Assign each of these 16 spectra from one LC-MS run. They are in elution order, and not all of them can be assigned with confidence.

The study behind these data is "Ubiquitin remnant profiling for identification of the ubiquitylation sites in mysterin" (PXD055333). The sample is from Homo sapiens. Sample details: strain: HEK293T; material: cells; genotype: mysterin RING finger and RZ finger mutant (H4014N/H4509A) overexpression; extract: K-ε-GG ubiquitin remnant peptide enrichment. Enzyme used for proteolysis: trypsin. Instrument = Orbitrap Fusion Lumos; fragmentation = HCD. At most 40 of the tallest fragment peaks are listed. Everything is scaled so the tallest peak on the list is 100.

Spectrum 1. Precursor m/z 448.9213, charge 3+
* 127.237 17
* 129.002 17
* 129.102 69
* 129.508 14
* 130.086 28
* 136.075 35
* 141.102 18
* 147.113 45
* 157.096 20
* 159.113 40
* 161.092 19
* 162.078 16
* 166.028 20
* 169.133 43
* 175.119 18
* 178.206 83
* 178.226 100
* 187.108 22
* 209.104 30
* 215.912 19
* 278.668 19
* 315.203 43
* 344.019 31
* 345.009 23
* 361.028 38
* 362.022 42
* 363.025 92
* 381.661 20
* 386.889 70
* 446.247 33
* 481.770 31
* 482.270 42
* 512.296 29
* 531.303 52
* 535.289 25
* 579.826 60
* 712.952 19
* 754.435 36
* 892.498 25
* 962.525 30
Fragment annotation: y1 +R at 175.12, y4 +HLS at 512.30, y5 +K(gg) at 754.44, y6^2+ +H at 446.25, y7 +A at 962.53, y7^2+ at 481.77, y8^2+ +V at 531.30, y9^2+ +P at 579.83, y9^3+ at 386.89, b2 +VS at 187.11, a2 at 159.11
Assignment: VSPVAHK(gg)HLSR
Reliability: 0.99
Other candidates: none found
PTMs: a diglycine remnant of ubiquitin on K7; Molecular formula: C58H97N21O16; Precursor error: -0.1 ppm; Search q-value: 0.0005; Species: Homo sapiens

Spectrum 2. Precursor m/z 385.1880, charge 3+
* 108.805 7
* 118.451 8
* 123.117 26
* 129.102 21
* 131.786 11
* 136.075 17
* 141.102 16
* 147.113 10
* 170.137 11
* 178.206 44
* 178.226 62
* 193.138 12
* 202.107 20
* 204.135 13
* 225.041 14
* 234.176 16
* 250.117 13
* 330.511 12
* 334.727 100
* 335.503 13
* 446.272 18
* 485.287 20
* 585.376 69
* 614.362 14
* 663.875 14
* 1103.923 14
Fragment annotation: y1 +K at 147.11, y2 +G at 204.14, y3 +K(gg) at 446.27, y5 +PA at 614.36, y1-H2O at 129.10, a2 at 250.12, immonium Y at 136.08
Assignment: NYMMPAK(gg)GK
Reliability: 0.90
Other candidates: none found
PTMs: a diglycine remnant of ubiquitin on K7; Molecular formula: C49H80N14O14S2; Precursor error: +0.2 ppm; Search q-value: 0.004; Species: Homo sapiens

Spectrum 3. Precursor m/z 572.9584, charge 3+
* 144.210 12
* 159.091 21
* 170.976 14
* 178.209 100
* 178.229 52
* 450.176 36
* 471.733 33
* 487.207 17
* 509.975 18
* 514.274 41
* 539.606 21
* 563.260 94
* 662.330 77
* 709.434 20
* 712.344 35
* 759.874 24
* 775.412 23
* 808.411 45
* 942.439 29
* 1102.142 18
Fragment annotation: y3 +C(cam)DR at 450.18, y4 +I at 563.26, y5 +V at 662.33, y6 +I at 775.41, y11^2+ at 759.87, y12^2+ +P at 808.41, b7 at 942.44, b7^2+ at 471.73
Assignment: TPK(gg)DKEEIVIC(cam)DR
Reliability: 0.60
Other candidates: TPKDK(gg)EEIVIC(cam)DR (0.35)
Localization is not certain.
Species: Homo sapiens

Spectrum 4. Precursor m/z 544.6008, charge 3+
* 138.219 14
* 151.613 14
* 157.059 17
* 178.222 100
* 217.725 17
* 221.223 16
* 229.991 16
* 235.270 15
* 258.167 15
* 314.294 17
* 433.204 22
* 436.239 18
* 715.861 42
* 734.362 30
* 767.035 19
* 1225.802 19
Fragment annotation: y3 +EER at 433.20, y6 +TTV at 734.36, y11^2+ at 715.86
Assignment: SNPDELK(gg)TTVEER
Reliability: 0.90
Other candidates: none found
PTMs: a diglycine remnant of ubiquitin on K7; Molecular formula: C66H110N20O28; Precursor error: +0.4 ppm; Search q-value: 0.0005; Species: Homo sapiens

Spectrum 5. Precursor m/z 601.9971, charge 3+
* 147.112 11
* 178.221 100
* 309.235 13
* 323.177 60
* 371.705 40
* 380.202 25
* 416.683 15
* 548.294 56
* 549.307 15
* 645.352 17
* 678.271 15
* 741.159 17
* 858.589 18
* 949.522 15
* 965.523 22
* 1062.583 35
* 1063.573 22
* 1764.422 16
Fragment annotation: y1 +K at 147.11, y8 at 965.52, y9 +P at 1062.58, b2 +K(gg)H at 380.20, b4 +PA at 548.29, b5 +P at 645.35, b5^2+ at 323.18, b6^2+ +P at 371.71
Assignment: K(gg)HPAPPPSNYEILVK
Reliability: 0.90
Other candidates: none found
PTMs: a diglycine remnant of ubiquitin on K1; Molecular formula: C83H130N22O23; Precursor error: +0.9 ppm; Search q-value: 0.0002; Species: Homo sapiens

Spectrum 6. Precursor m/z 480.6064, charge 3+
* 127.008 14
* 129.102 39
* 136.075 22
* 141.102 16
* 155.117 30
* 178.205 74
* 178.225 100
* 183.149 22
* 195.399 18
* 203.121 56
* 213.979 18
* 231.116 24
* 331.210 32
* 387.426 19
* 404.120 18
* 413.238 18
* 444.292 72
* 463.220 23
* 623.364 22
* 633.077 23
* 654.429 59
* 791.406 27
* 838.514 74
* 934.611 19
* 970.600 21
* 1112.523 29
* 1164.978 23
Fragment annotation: y3 +VGR at 331.21, y4 +L at 444.29, y6 +PL at 654.43, y8 +PS at 838.51, b2 +VM at 231.12, a2 at 203.12
Assignment: VMEK(gg)PSPLLVGR
Reliability: 0.90
Other candidates: none found
PTMs: a diglycine remnant of ubiquitin on K4; Molecular formula: C63H110N18O18S; Precursor error: +0.5 ppm; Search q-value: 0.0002

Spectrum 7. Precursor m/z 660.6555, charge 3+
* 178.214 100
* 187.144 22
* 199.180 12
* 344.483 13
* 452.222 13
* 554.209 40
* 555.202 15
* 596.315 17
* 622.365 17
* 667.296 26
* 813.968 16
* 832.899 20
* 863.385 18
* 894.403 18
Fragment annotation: y4 at 554.21, y5 +L at 667.30, y7 +NL at 894.40, y13^2+ at 832.90, a2 at 187.14
Assignment: ITTADVNEK(gg)NLLSC(cam)C(cam)K
Reliability: 0.90
Other candidates: none found
PTMs: a diglycine remnant of ubiquitin on K9, carbamidomethylation on C14 and carbamidomethylation on C15; Molecular formula: C80H138N24O30S2; Precursor error: -0.3 ppm; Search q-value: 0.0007; Species: Homo sapiens

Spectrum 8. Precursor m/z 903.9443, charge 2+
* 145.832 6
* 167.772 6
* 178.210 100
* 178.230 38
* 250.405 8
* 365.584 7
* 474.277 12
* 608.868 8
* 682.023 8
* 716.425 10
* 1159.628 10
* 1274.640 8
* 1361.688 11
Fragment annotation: y4 at 716.43, y8 at 1159.63, y9 +D at 1274.64, y10 +S at 1361.69
Assignment: IATC(cam)SDDNTLK(gg)IWR
Reliability: 0.90
Other candidates: none found
PTMs: carbamidomethylation on C4 and a diglycine remnant of ubiquitin on K11; Molecular formula: C76H123N23O26S; Precursor error: +0.6 ppm; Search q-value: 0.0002; Species: Homo sapiens

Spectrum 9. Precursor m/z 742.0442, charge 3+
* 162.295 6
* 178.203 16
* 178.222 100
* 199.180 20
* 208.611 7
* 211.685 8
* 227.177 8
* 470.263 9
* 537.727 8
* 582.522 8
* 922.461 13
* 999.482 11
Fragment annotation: y6 at 922.46, y14^2+ at 999.48, b2 +II at 227.18, a2 at 199.18
Assignment: IIIDKEYYYTK(gg)EEQFK
Reliability: 0.50
Other candidates: IIIDK(gg)EYYYTKEEQFK (0.05)
Localization is not certain.

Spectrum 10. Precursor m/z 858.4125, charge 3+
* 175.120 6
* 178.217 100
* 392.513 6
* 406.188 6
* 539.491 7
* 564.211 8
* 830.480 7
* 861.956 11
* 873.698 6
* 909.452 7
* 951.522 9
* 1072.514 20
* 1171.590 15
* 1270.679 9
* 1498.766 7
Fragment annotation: y1 +R at 175.12, y7 at 909.45, y8 +Y at 1072.51, y9 +V at 1171.59, y10 +V at 1270.68, y15^2+ at 861.96
Assignment: SGC(cam)QMSVTPQGGIVVYGGYSK(gg)QR
Reliability: 0.90
Other candidates: none found
PTMs: carbamidomethylation on C3 and a diglycine remnant of ubiquitin on K21; Molecular formula: C108H173N33O36S2; Precursor error: -0.2 ppm; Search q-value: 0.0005; Species: Homo sapiens

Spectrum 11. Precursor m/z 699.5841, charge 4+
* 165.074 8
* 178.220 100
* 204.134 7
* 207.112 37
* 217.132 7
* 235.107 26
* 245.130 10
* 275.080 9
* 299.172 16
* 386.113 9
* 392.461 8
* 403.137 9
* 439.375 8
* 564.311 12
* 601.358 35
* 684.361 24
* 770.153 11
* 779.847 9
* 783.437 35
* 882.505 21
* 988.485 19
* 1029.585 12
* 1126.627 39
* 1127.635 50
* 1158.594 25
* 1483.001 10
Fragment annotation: y2 +GK at 204.13, y6 at 684.36, y7 +V at 783.44, y8 +V at 882.51, y9 +F at 1029.59, y10 +P at 1126.63, b2 +YA at 235.11, a2 at 207.11, int(NC(cam)Q) at 403.14, y10 iso1 at 1127.64
Assignment: YATTGK(gg)C(cam)ELENC(cam)QPFVVETLHGK
Reliability: 0.90
Other candidates: none found
PTMs: a diglycine remnant of ubiquitin on K6, carbamidomethylation on C7 and carbamidomethylation on C12; Molecular formula: C120H187N33O40S2; Precursor error: +0.7 ppm; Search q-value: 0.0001; Species: Homo sapiens

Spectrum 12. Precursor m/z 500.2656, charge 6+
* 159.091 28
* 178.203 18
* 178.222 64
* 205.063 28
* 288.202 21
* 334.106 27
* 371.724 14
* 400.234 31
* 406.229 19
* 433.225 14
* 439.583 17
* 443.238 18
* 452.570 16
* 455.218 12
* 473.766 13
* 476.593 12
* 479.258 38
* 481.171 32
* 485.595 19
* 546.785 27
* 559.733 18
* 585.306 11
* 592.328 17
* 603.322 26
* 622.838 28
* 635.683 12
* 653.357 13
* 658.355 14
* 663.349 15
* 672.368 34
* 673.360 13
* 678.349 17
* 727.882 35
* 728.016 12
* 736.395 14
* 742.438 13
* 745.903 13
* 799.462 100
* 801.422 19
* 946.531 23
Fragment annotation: y6 at 799.46, y6^2+ at 400.23, y7 +F at 946.53, y7^2+ at 473.77, b2 +GM(ox) at 205.06, b3 +E at 334.11, b4 +F at 481.17, int(PK(gg)DVV) at 653.36, immonium W at 159.09
Assignment: GM(ox)EFVQGLSKPGRPHQWVFPK(gg)DVVK
Reliability: 0.50
Other candidates: GM(ox)EFVQGLSKPGRPHQWVFPKDVVK(gg) (0.10)
Localization is not certain.

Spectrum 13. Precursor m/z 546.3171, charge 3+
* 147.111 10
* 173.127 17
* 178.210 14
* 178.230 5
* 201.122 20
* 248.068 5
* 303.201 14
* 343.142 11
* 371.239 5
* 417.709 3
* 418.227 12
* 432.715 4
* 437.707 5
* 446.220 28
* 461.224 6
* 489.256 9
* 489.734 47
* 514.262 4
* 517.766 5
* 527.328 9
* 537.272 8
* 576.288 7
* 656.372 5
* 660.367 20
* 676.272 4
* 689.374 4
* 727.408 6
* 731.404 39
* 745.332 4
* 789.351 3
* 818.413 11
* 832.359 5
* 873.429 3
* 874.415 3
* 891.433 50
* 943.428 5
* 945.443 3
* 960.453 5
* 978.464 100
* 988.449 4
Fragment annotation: y3 +PVR at 371.24, y5 +GV at 527.33, y6 +E at 656.37, y7 +A at 727.41
Assignment: LK(gg)ILADAAAEGVPVR
Reliability: 0.90
Other candidates: none found
PTMs: a diglycine remnant of ubiquitin on K2; Molecular formula: C72H125N21O22; Precursor error: -0.8 ppm; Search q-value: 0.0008; Species: Homo sapiens

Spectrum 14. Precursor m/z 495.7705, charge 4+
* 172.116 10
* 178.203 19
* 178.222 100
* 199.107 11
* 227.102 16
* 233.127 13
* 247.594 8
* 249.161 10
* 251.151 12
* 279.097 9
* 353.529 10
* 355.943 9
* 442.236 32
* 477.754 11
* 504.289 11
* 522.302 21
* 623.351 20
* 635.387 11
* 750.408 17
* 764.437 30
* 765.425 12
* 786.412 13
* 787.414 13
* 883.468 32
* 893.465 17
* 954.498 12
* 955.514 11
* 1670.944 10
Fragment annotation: y4 at 623.35, y5 +Y at 786.41, y6 +P at 883.47, y6^2+ at 442.24, y7 +A at 954.50, y7^2+ at 477.75, b2 +LH at 251.15, b5 +VTA at 522.30, b6 +L at 635.39, b7 +D at 750.41, b5-H2O at 504.29, y5 iso1 at 787.41
Assignment: LHVTALDYLAPYAK(gg)YK
Reliability: 0.98
Other candidates: none found
PTMs: a diglycine remnant of ubiquitin on K14; Molecular formula: C94H142N22O25; Precursor error: +0.6 ppm; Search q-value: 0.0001; Species: Homo sapiens

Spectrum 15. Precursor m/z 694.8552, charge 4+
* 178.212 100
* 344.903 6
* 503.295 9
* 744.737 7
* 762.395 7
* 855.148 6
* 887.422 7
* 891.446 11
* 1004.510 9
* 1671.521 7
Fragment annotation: y3 +NK(gg)K at 503.30, y5 +C(cam)V at 762.40, y6 +E at 891.45, y7 +L at 1004.51
Assignment: FGSQIFIEHVADVDTLLEC(cam)VNK(gg)K
Reliability: 0.60
Other candidates: none found

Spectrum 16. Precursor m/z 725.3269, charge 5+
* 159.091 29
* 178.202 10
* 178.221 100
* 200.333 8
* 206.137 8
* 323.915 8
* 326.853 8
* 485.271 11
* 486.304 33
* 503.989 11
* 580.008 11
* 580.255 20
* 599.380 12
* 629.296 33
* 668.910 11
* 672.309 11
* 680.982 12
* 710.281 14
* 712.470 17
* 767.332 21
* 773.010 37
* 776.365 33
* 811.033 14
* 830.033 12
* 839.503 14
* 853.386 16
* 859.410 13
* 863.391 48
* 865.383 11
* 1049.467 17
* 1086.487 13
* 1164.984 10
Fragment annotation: y5 at 629.30, y6 +F at 776.37, y7 +S at 863.39, y8 +W at 1049.47, y14^2+ at 865.38, b6 at 710.28, b17^3+ at 680.98, b19^3+ +EM(ox) at 773.01, immonium W at 159.09
Assignment: HNDLDDVGKDVYHHTFFEM(ox)LGSWSFGDYFK
Reliability: 0.90
Other candidates: none found
PTMs: oxidation on M19; Molecular formula: C167H224N40O50S; Precursor error: +1.3 ppm; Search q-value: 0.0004; Species: Homo sapiens